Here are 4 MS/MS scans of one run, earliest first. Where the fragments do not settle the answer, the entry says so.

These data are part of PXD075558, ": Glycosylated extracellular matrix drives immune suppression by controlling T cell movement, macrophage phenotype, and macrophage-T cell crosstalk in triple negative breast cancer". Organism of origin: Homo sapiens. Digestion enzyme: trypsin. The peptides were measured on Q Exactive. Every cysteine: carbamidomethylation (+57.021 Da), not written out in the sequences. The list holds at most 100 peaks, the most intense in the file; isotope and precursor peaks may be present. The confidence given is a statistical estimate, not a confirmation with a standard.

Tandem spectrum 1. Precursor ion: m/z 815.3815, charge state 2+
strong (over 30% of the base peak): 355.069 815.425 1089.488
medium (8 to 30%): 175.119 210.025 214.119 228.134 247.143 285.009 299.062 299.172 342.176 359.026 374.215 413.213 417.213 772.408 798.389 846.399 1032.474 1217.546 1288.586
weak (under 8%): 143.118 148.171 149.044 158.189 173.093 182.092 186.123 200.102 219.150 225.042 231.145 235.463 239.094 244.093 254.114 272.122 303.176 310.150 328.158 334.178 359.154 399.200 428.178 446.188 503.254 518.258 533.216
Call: [+43.0058]-AVQAQGGESQQEAQR (probable, 85%)
Assignments: y1 at 175.119, a2 at 186.123, internal QA at 200.102, b2 at 214.119, internal VQ at 228.134, internal GGE at 244.093, internal VQA at 299.172, y2 at 303.176, internal QAQ at 328.158, b3 at 342.176, y3 at 374.215, b4 at 413.213, y4 at 503.254, y7 at 846.399, y9 at 1032.474, y10 at 1089.488, y11 at 1217.546, y12 at 1288.586

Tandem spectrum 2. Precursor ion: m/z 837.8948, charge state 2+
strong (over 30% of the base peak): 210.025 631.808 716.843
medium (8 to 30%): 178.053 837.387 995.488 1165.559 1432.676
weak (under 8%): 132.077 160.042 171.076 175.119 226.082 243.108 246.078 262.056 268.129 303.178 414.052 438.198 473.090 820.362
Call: NQP[+15.9949]GPP[+15.9949]GPP[+15.9949]GPP[+15.9949]GSAGAR (outside chance, 30%)
Assignments: internal P[+15.9949]G at 171.076, y1 at 175.119, b2-NH3 at 226.082, b2 at 243.108, internal P[+15.9949]GP at 268.129, y3 at 303.178, internal P[+15.9949]GPP[+15.9949]G at 438.198, y14^2 at 631.808, y16^2 at 716.843, y11 at 995.488, y13 at 1165.559, y16 at 1432.676

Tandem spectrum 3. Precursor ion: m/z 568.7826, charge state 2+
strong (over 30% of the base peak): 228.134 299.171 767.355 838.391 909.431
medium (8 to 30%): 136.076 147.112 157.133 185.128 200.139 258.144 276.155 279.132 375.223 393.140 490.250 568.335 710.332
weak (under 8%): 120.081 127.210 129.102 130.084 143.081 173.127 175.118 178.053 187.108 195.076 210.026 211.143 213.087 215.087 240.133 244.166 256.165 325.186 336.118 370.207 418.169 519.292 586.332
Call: [+43.0058]-ALAAGGYDVEK (probable, 90%)
Assignments: y1-H2O at 129.102, y1-NH3 at 130.084, Imm-Y at 136.076, internal AA at 143.081, y1 at 147.112, internal LA-CO at 157.133, internal LA at 185.128, a2 at 200.139, b2 at 228.134, internal LAA at 256.165, y2-H2O at 258.144, y2 at 276.155, b3 at 299.171, internal GYD at 336.118, b4 at 370.207, y3 at 375.223, internal GGYD at 393.140, y4 at 490.250, y6 at 710.332, y7 at 767.355, y8 at 838.391, y9 at 909.431

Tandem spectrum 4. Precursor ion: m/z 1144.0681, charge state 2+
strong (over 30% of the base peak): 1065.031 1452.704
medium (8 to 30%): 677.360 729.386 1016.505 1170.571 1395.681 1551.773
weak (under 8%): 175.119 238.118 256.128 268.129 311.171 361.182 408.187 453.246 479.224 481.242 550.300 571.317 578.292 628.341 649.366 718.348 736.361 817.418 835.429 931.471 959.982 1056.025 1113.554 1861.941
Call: TGPP[+15.9949]GPGGVVGPQGPTGETGPIGER (favoured, 75%)
Assignments: y1 at 175.119, b3-H2O at 238.118, b3 at 256.128, internal GPP[+15.9949] at 268.129, internal PGGV at 311.171, y3 at 361.182, b5-H2O at 408.187, internal PP[+15.9949]GPGG at 479.224, internal PQGPT at 481.242, y5 at 571.317, y6 at 628.341, b9-H2O at 718.348, y7 at 729.386, b9 at 736.361, b10-H2O at 817.418, b10 at 835.429, y20^2 at 931.471, y21^2 at 959.982, y10 at 1016.505, y23-H2O^2 at 1056.025, y23^2 at 1065.031, y11 at 1113.554, y12 at 1170.571, y14 at 1395.681, y15 at 1452.704, y16 at 1551.773, y20 at 1861.941